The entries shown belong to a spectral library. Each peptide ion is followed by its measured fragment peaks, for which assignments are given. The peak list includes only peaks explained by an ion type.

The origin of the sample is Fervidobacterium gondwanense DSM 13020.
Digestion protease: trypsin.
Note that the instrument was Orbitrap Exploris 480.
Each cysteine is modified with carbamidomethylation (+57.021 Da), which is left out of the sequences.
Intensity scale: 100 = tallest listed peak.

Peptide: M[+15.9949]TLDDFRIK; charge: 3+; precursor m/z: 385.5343
mz[120.080]=31.3 <immonium F>;
mz[130.086]=40.1 <y1-NH3>;
mz[282.186]=100.0 <y4(2+)>;
mz[397.212]=74.2 <y6(2+)>;
mz[453.759]=69.8 <y7(2+)>;
mz[563.369]=48.5 <y4>;
mz[678.387]=42.7 <y5>;
mz[793.425]=68.6 <y6>
Estimated probability: 99%